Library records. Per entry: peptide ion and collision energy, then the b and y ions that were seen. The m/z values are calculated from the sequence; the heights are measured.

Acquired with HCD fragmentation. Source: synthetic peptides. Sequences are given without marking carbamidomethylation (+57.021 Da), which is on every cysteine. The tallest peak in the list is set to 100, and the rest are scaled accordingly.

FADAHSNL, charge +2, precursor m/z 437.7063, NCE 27
132.102	14	y1
219.113	57	b2
246.145	3	y2
315.138	1	b6++
333.177	3	y3
334.140	7	b3
364.172	1	y7++
372.159	11	b7++
470.236	17	y4
541.273	19	y5
542.236	5	b5
629.268	4	b6
656.300	100	y6
727.337	77	y7
743.311	12	b7

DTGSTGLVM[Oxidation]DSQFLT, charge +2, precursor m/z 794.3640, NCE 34
120.066	43	y1
217.082	100	b2
233.150	75	y2
274.103	32	b3
361.135	40	b4
519.205	51	b6
632.289	83	b7
731.357	87	b8
878.392	29	b9
993.419	22	b10
1080.451	20	b11
1208.510	26	b12
1355.578	16	b13

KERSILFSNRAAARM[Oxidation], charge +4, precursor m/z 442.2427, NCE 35
166.053	15	y1
251.143	4	b4++
307.685	5	b5++
364.227	8	b6++
393.191	5	y3
403.208	5	y7++
446.725	59	y8++
464.229	8	y4
482.272	28	b13+++
501.278	8	b4
503.609	9	y13+++
520.259	100	y9++
535.266	9	y5
546.623	76	y14+++
576.801	41	y10++
614.362	11	b5
633.343	3	y11++
727.446	6	b6

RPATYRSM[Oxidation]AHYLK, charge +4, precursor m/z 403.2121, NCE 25
147.113	31	y1
212.134	3	y3++
254.161	11	b2
260.197	15	y2
278.152	1	b7+++
280.663	11	y4++
316.182	3	y5++
325.198	18	b3
327.164	1	b8+++
373.209	5	b6++
395.534	1	y9+++
396.529	48	b10+++
416.725	10	b7++
423.260	51	y3
426.246	9	b4
433.215	2	y7++
450.884	32	b11+++
485.247	15	y12+++
488.579	17	b12+++
490.243	14	b8++
511.266	3	y8++
525.761	19	b9++
560.319	11	y4
589.309	1	b5
592.798	9	y9++
594.291	100	b10++
631.356	2	y5
643.322	10	y10++
675.822	40	b11++
678.840	6	y11++
727.366	7	y12++

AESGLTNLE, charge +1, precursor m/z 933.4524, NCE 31
148.060	13	y1
201.087	53	b2
261.145	99	y2
288.119	29	b3
345.140	64	b4
375.187	21	y3
458.225	90	b5
476.235	58	y4
559.272	67	b6
673.315	62	b7
733.373	23	y7
786.399	100	b8

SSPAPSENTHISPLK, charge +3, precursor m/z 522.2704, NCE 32
147.113	11	y1
175.071	10	b2
260.197	2	y2
343.161	2	b4
357.250	8	y3
444.282	11	y4
519.783	2	y9++
557.366	5	y5
563.299	9	y10++
611.825	100	y11++
647.344	17	y12++
694.425	4	y6
695.870	5	y13++
795.472	2	y7
909.515	3	y8
1038.558	3	y9
1125.590	6	y10
1222.643	5	y11

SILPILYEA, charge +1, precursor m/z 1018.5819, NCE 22
201.123	1	b2
314.207	4	b3
411.260	8	b4
495.245	4	y4
524.344	21	b5
637.428	45	b6
705.382	100	y6
800.492	42	b7
818.466	21	y7
929.534	33	b8

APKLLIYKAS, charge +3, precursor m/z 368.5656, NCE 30
106.050	9	y1
169.097	10	b2
177.087	10	y2
234.626	4	y4++
262.184	1	b5++
291.168	4	y5++
297.192	19	b3
305.182	72	y3
410.276	78	b4
464.305	7	b8++
468.245	100	y4
516.826	12	y9++
523.360	90	b5
581.329	18	y5
636.444	5	b6
694.413	10	y6
807.497	10	y7
935.592	3	y8

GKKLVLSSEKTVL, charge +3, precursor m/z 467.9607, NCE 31
132.102	100	y1
186.124	29	b2
231.170	15	y2
263.689	12	b5++
314.219	17	b3
320.231	36	b6++
338.697	8	y6++
363.747	9	b7++
382.213	5	y7++
407.263	3	b8++
427.303	28	b4
438.755	4	y8++
460.313	21	y4
471.785	3	b9++
526.371	64	b5
535.832	14	b10++
586.356	31	b11++
589.356	25	y5
608.879	9	y11++
635.890	31	b12++
639.455	28	b6
676.388	46	y6
726.487	9	b7
763.420	70	y7
813.519	3	b8
876.504	7	y8
942.562	5	b9
1070.657	6	b10

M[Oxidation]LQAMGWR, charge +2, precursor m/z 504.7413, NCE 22
175.119	8	y1
261.127	41	b2
361.198	5	y2
374.682	5	y6++
389.185	30	b3
418.220	36	y3
460.222	11	b4
549.260	29	y4
591.263	9	b5
620.297	68	y5
748.356	100	y6
834.364	1	b7
861.440	10	y7

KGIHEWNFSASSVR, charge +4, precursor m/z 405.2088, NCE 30
175.119	31	y1
186.124	1	b2
224.629	4	y4++
274.187	15	y2
361.219	45	y3
376.198	10	b6++
433.219	67	b7++
434.220	15	y8++
436.267	7	b4
448.251	100	y4
506.754	9	b8++
519.289	71	y5
550.270	2	b9++
565.309	9	b5
606.321	11	y6
751.389	7	b6
865.432	14	b7
867.432	2	y8

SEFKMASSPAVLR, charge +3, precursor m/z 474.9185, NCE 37
175.119	38	y1
217.082	28	b2
278.184	42	y5++
288.203	18	y2
364.150	7	b3
387.271	49	y3
458.309	99	y4
492.245	3	b4
555.361	100	y5
623.286	7	b5
642.393	11	y6
694.323	4	b6
729.425	11	y7
781.355	2	b7
800.462	11	y8
931.503	18	y9

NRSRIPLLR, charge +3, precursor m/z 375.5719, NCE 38
175.119	89	y1
249.674	12	y4++
257.646	50	b4++
271.151	8	b2
288.203	39	y2
314.188	12	b5++
358.183	6	b3
362.714	6	b6++
384.266	8	y6++
401.287	49	y3
419.256	14	b7++
427.782	15	y7++
475.798	4	b8++
498.340	100	y4
514.284	2	b4
611.424	11	y5
724.421	2	b6
837.505	3	b7